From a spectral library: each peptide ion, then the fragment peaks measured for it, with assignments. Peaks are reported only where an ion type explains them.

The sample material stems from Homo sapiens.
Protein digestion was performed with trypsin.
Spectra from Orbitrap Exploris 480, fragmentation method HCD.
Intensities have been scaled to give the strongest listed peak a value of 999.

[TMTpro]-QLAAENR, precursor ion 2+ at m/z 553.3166
[112.087,115] immonium R-NH3
[158.092,215] y1-NH3
[175.119,849] y1
[272.135,370] y2-NH3
[289.161,999] y2
[305.214,140] tag ion
[405.278,77] a1
[433.272,469] b1
[472.214,66] y4-NH3
[489.240,106] y4
[544.802,104] precursor-NH3++
[546.356,391] b2
[560.277,182] y5
[617.393,525] b3
[656.335,54] y6-NH3
[673.362,263] y6
[688.430,447] b4
[789.480,64] a5
[817.471,261] b5
ID confidence: secure, 99%

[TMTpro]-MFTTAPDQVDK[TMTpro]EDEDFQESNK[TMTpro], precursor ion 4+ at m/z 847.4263
[120.080,446] immonium F
[213.087,207] int PD
[230.113,238] int QE-CO
[258.108,98] int QE
[305.214,334] tag ion
[341.145,452] int PDQ
[436.254,308] b1
[451.319,470] y1
[548.336,104] y2-NH3
[565.361,374] y2
[583.322,225] b2
[652.394,615] y3
[666.359,109] b3-H2O
[677.378,74] int DK[TMTpro]E
[684.370,153] b3
[763.424,87] y4-H2O
[767.406,283] b4-H2O
[781.437,456] y4
[785.418,446] b4
[828.460,114] a5
[838.441,278] b5-H2O
[856.454,999] b5
[892.469,88] y5-NH3
[909.496,110] y5
[1044.035,80] b13++
[1046.519,109] y12++
[1068.531,119] b7
[1166.068,132] b15++
[1196.586,87] b8
[1239.605,85] b16++
ID confidence: secure, 99%

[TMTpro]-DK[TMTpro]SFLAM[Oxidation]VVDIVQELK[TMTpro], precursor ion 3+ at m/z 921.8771
[120.081,352] immonium F
[228.134,57] int VQ
[258.108,44] int QE
[305.214,170] tag ion
[402.250,44] y4-H2O++
[420.241,104] b1
[451.319,789] y1
[470.291,62] b3++
[543.825,173] b4++
[564.403,412] y2
[600.367,337] b5++
[635.885,484] b6++
[675.435,69] y3-H2O
[693.446,403] y3
[709.403,658] b7++
[758.937,420] b8++
[803.491,79] y4-H2O
[804.479,159] y4-NH3
[808.471,209] b9++
[821.504,480] y4
[865.984,999] b10++
[1033.656,122] y6
[1086.640,48] b4
[1148.685,184] y7
[1199.730,108] b5
[1247.749,124] y8
[1270.757,140] b6
[1353.802,42] b7-CH4SO
ID confidence: secure, 99%